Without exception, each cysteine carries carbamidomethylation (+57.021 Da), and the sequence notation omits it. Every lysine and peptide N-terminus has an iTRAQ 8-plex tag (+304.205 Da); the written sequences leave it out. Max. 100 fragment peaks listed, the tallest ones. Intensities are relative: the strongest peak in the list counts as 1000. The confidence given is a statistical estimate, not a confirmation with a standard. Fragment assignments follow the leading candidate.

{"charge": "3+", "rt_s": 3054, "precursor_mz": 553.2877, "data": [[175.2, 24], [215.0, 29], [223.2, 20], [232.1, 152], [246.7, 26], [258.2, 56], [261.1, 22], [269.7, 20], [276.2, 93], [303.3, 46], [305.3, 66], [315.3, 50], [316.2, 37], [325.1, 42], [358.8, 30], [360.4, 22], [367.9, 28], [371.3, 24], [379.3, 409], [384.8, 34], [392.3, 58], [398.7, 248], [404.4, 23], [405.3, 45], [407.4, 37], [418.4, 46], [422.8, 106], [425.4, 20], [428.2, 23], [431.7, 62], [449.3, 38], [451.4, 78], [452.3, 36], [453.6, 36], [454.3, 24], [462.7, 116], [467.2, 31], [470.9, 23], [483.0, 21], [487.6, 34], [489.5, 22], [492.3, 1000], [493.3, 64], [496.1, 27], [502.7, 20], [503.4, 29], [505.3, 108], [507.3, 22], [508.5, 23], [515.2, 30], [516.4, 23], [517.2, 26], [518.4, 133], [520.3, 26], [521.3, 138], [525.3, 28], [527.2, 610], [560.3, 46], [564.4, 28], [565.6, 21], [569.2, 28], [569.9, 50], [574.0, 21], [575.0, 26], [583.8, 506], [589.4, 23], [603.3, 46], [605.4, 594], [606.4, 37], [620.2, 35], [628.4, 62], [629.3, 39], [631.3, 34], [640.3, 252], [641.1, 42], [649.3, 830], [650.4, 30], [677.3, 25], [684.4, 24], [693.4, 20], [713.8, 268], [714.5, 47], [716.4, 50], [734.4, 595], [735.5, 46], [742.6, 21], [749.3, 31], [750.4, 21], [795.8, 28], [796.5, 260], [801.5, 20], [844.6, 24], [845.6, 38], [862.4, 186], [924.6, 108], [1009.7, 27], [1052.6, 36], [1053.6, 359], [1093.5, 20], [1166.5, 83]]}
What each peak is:
ion	m/z
y1 +R	175.2
y2 +G	232.1
y3 +M(ox)	379.3
y4 +L	492.3
y5 +I	605.4
y5^2	303.3
y6 +E	734.4
y7 +Q	862.4
y8^2 +F	505.3
b1 +S	392.3
b2 +E	521.3
b3 +Q	649.3
b4 +F	796.5
b4^2	398.7
b5 +Q	924.6
b5^2	462.7
b6 +E	1053.6
b6^2	527.2
b7 +I	1166.5
b7^2	583.8
b8^2 +L	640.3
b9^2 +M(ox)	713.8
y7-18^2	422.8
b6-18^2	518.4
y5 isotope	606.4
b3 isotope	650.4
y6 isotope	735.5
Rank 1: SEQFQEILM(ox)GR
Assignment confidence: 99%
Other candidates: n/a
PTMs: oxidation on M9 | Calculated mass: 1656.8448 Da | Share of listed intensity explained: 75% | Bond coverage: 10 of 10 | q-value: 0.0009 | Source protein: Guanylyl cyclase C (Gucy2c, P23897) | Measured neutral mass: 1656.841 Da | Residues the ladder does not order: none

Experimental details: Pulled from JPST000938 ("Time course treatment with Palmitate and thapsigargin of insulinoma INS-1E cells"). Sample origin: Rattus rattus. Sample details: material: INS-1E insulinoma cells; strain: INS-1E. Cleaved with trypsin. The instrument was LTQ Orbitrap Velos, and the fragmentation method was CID. The fragment scans are low resolution (about ±0.5 m/z).